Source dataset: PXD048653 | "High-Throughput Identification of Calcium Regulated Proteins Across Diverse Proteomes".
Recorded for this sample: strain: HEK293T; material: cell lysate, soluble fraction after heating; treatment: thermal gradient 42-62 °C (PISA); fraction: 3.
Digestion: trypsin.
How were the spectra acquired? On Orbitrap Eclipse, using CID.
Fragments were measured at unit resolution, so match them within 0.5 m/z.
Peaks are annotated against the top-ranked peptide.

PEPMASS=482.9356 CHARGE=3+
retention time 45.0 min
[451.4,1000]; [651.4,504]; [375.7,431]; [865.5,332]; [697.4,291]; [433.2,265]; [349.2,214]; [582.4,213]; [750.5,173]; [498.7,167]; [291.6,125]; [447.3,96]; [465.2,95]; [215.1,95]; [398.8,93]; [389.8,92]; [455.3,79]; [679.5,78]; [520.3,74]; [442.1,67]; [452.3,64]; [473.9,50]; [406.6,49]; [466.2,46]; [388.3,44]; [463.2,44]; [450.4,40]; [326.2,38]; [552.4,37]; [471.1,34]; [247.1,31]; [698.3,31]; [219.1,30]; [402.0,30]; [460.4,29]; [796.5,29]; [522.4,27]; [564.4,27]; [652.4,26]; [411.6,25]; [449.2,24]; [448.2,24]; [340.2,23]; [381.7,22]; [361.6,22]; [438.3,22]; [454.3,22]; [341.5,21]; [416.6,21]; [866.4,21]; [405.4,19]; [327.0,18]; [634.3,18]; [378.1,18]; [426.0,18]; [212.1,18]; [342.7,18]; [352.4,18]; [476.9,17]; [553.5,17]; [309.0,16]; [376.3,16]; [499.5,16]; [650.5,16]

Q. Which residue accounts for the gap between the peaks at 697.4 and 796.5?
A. The spacing comes out at 99.1. That corresponds to valine (V), residue mass 99.1.

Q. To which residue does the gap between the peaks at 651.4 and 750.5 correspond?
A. A residue mass of 99.1, that of valine (V), matches the observed gap of 99.1.

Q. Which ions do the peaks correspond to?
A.
y1 +K[TMTpro]: 451.4
y2 +M: 582.4
y2++: 291.6
y3 +D: 697.4
y3++: 349.2
y4 +V: 796.5
y4++: 398.8
b3 +[TMTpro]-TGG: 520.3
b4 +M: 651.4
b4++: 326.2
b5 +V: 750.5
b5++: 375.7
b6 +D: 865.5
b6++: 433.2
b7++ +M: 498.7
y2-H2O: 564.4
y3-H2O: 679.5
y4-H2O++: 389.8
y1 isotope: 452.3
b4 isotope: 652.4
y3 isotope: 698.3
b6 isotope: 866.4

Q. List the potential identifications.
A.
#1 [TMTpro]-TGGMVDMK[TMTpro] 99%

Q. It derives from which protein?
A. Splicing factor C9orf78 (C9orf78, Q9NZ63), residues 73 to 80.